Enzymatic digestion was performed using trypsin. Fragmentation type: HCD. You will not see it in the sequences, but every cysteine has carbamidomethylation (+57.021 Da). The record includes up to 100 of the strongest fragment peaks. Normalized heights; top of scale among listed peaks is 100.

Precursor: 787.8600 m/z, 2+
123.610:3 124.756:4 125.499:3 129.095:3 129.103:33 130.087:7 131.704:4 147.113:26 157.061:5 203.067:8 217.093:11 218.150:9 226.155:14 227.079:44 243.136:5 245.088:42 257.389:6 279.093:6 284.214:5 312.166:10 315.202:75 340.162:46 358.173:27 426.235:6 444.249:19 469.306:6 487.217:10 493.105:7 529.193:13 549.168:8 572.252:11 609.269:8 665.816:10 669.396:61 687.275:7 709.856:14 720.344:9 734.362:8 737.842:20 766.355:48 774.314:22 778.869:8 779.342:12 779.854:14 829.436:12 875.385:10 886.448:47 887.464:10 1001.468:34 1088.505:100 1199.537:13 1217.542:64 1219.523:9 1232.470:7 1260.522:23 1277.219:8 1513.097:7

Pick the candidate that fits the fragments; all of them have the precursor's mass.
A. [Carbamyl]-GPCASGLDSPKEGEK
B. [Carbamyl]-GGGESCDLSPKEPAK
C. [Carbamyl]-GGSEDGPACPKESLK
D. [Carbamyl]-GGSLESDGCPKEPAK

D: [Carbamyl]-GGSLESDGCPKEPAK. Tally of matched b and y ions: 2 for A, 7 for B, 4 for C and 17 for D.

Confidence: 0.99
Matched peaks:
- 1088.505: y_10+
- 315.202: y_3+
- 1217.542: y_11+
- 669.396: y_6+
- 886.448: y_8+
- 340.162: b_4-H2O+
- 227.079: b_3-H2O+
- 245.088: b_3+
- 1001.468: y_9+
- 129.103: y_1-H2O+
- 358.173: b_4+
- 147.113: y_1+
- 1260.522: b_12+
- 737.842: y_14++
- 444.249: y_4+
- 226.155: int PK
- 1199.537: y_11-H2O+
- 829.436: y_7+
- 779.342: precursor-NH3++
- 217.093: a_3+
- 665.816: y_12++
- 487.217: b_5+
- 218.150: y_2+
- 203.067: int SD
- 778.869: precursor-H2O++
- 609.269: y_11++
- 130.087: y_1-NH3+
- 426.235: y_4-H2O+
- 243.136: int LE